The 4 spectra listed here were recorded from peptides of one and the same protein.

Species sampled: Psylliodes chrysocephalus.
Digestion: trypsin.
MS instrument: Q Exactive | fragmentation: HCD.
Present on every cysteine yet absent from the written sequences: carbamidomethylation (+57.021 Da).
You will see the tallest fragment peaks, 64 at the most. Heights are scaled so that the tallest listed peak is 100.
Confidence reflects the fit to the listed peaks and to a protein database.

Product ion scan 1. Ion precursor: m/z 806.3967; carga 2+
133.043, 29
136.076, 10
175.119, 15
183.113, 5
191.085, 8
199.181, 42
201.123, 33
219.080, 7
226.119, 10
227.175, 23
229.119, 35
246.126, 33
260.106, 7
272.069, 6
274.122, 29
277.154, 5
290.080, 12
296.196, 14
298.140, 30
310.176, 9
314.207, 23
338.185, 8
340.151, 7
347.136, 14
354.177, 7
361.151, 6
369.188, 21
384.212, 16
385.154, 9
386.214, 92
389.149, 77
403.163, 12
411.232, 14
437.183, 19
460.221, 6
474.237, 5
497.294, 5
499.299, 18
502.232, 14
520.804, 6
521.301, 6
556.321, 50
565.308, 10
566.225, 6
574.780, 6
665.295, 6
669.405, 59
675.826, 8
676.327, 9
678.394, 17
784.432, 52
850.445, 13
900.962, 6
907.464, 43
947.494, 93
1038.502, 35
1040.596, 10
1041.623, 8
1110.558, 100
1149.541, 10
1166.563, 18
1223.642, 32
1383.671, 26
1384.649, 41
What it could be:
1) VECLYYDLGLPNR [secure, 99%]
Peak assignments:
immonium C(cam): 133.043
immonium Y: 136.076
y1: 175.119
a2: 201.123
b2: 229.119
internal-CL-CO: 246.126
internal-EC-H2O: 272.069
internal-CL: 274.122
internal-LY: 277.154
internal-EC: 290.080
a3: 361.151
y3-NH3: 369.188
internal-ECL-H2O: 385.154
y3: 386.214
b3: 389.149
internal-ECL: 403.163
internal-CLY: 437.183
a4: 474.237
y4: 499.299
b4: 502.232
y5: 556.321
internal-ECLY: 566.225
b5: 665.295
y6: 669.405
y7: 784.432
y8: 947.494
y9: 1110.558
y10: 1223.642
y11: 1383.671
Likely co-fragmented peptide: IISMQMGGDLGAVYR (2+), giving b2 227.175, b3 314.207, y2 338.185, y5 565.308, y6 678.394, y8 850.445, y9 907.464, y10 1038.502, y11 1166.563

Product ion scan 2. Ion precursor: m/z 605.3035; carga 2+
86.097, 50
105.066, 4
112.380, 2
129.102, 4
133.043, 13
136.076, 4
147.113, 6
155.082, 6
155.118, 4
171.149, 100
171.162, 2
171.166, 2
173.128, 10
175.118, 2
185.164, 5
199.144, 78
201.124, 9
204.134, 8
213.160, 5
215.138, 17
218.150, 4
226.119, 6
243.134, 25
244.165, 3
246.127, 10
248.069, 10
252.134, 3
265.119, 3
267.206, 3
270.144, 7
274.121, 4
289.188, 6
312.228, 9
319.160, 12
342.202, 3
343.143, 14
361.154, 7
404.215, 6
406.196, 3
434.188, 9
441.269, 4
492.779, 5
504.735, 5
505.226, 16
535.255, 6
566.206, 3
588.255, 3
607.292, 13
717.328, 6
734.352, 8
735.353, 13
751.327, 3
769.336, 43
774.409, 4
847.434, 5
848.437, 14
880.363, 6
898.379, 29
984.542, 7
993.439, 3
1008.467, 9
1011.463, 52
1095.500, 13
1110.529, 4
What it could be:
1) VVLEYTADDGK [secure, 99%]
Peak assignments:
immonium L/I: 86.097
y1-H2O: 129.102
immonium Y: 136.076
y1: 147.113
a2: 171.149
internal-VL-CO: 185.164
b2: 199.144
y2: 204.134
internal-VL: 213.160
internal-LE-CO: 215.138
internal-LE: 243.134
internal-YT: 265.119
b3: 312.228
y3: 319.160
internal-VLE: 342.202
internal-LEY: 406.196
y4: 434.188
b4: 441.269
y5: 505.226
y7-H2O: 751.327
y7: 769.336
y8-H2O: 880.363
y8: 898.379
y9: 1011.463
y10: 1110.529
Likely co-fragmented peptide: ISCLQAMDAAK (2+), giving b2 201.124, y2 218.150, y3 289.188, b3 361.154, y4 404.215, y5 535.255, y7 734.352, y8 847.434

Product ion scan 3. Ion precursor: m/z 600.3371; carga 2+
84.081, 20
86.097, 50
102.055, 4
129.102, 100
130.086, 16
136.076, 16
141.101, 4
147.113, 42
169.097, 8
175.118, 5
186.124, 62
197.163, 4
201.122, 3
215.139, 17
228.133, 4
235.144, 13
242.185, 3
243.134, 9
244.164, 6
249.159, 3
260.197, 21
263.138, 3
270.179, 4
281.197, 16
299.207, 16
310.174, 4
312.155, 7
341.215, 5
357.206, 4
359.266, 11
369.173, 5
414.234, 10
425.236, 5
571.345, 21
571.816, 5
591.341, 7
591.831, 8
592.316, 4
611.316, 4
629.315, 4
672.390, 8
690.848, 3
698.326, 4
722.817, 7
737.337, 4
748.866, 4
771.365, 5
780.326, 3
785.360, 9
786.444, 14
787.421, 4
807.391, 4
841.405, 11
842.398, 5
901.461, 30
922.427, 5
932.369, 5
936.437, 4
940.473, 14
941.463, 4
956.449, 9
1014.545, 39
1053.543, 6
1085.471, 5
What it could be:
1) GKLDNTPDVIK [secure, 99%]
Peak assignments:
immonium K-NH3: 84.081
immonium L/I: 86.097
y1-H2O: 129.102
y1-NH3: 130.086
y1: 147.113
b2-NH3: 169.097
b2: 186.124
y2-H2O: 242.185
y2: 260.197
b3-H2O: 281.197
b3: 299.207
internal-PDV: 312.155
y3: 359.266
b4: 414.234
internal-PDVI: 425.236
y5: 571.345
b6-H2O: 611.316
y6: 672.390
b8: 841.405
y8: 901.461
b9: 940.473
y9: 1014.545

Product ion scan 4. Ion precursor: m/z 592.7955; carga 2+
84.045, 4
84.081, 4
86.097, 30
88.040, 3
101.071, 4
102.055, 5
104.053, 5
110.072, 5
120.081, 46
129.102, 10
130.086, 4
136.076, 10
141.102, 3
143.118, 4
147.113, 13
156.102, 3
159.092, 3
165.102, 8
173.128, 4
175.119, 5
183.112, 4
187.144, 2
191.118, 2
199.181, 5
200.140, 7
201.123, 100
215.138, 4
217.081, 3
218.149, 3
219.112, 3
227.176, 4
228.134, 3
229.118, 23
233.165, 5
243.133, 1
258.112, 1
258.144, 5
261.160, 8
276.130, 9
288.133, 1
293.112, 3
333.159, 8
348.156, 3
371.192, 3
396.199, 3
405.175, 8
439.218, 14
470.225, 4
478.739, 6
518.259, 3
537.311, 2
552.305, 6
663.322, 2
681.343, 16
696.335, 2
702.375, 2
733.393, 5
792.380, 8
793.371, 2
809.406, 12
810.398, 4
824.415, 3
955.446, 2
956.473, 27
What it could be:
1) DIFQEIYEK [secure, 99%]
Peak assignments:
immonium E-H2O: 84.045
immonium K-NH3: 84.081
immonium L/I: 86.097
a1: 88.040
immonium Q: 101.071
immonium E: 102.055
immonium F: 120.081
y1-H2O: 129.102
y1-NH3: 130.086
immonium Y: 136.076
y1: 147.113
a2: 201.123
internal-EI-CO: 215.138
b2: 229.118
internal-IF-CO: 233.165
internal-EI: 243.133
y2-H2O: 258.144
internal-IF: 261.160
internal-YE: 293.112
internal-QEI: 371.192
y6-H2O²⁺: 396.199
internal-FQE: 405.175
y3: 439.218
y7-NH3²⁺: 470.225
y7²⁺: 478.739
internal-IFQE: 518.259
y4: 552.305
y5: 681.343
y6-NH3: 792.380
y6: 809.406
y7: 956.473

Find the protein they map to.
Isocitrate dehydrogenase [NADP] (PSYICH_LOCUS5210, A0A9P0CM69).

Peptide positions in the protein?
VECLYYDLGLPNR (71-83), VVLEYTADDGK (186-196), DIFQEIYEK (257-265), GKLDNTPDVIK (376-386).

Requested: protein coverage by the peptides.
They account for 44 of the protein's 441 residues (10%).